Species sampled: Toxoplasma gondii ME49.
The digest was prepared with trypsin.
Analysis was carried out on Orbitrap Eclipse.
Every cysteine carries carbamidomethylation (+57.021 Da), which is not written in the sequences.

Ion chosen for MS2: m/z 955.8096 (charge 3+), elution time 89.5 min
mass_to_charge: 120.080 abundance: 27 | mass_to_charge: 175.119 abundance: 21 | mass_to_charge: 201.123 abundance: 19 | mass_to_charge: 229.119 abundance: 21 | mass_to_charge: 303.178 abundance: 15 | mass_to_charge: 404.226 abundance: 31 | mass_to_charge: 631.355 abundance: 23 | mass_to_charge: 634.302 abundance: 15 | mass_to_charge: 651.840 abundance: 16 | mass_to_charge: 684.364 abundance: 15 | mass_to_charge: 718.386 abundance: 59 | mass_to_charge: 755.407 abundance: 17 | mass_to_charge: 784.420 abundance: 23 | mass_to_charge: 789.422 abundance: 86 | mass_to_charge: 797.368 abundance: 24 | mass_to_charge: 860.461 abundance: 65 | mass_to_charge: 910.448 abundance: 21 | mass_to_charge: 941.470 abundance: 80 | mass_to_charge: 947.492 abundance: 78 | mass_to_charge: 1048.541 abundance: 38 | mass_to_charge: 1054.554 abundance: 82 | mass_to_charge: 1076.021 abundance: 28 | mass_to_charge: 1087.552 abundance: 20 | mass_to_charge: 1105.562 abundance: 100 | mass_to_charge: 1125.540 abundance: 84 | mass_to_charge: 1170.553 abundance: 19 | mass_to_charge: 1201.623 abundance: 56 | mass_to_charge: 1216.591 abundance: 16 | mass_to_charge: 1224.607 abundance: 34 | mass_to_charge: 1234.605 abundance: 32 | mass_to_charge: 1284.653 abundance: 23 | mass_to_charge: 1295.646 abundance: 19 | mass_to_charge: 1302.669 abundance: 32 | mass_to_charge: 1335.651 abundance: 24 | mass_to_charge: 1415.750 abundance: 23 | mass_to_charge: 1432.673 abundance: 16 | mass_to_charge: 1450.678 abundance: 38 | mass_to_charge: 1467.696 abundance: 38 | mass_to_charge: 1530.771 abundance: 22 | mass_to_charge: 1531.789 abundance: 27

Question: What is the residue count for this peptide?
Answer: Number of residues: 27.

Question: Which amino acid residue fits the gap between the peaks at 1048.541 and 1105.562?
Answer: gap=57.021; residue=glycine (G); residue mass=57.021

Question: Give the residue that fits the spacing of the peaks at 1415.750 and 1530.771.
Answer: The step is 115.021; aspartate (D) has residue mass 115.027 and matches it.

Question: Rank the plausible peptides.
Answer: VDRLEAAGELFTLDTEGTSAASNLTQR - 99%

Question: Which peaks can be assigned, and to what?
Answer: 120.080 imm. F | 175.119 y1 | 201.123 internal LD-CO | 229.119 internal LD | 303.178 y2 | 404.226 y3 | 631.355 y5 | 651.840 b12^2+ | 684.364 b6 | 718.386 y6 | 755.407 b7 | 789.422 y7 | 860.461 y8 | 941.470 b9 | 947.492 y9 | 1048.541 y10 | 1054.554 b10 | 1087.552 y11-H2O | 1105.562 y11 | 1201.623 b11 | 1216.591 y12-H2O | 1234.605 y12 | 1284.653 b12-H2O | 1302.669 b12 | 1335.651 y13 | 1415.750 b13 | 1432.673 y14-H2O | 1450.678 y14 | 1530.771 b14

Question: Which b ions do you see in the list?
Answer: b6, b7, b9, b10, b11, b12, b13 and b14.

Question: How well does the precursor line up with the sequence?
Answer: The calculated value is m/z 955.8123, and the resulting error is -2.9 ppm.

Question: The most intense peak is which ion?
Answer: The ion y11 accounts for m/z 1105.562: the last 11 residues (GTSAASNLTQR), charge 1+.

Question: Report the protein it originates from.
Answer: Ribosome biogenesis protein NOP53 (TGME49_263440, S8F4Y5), residues 31 to 57.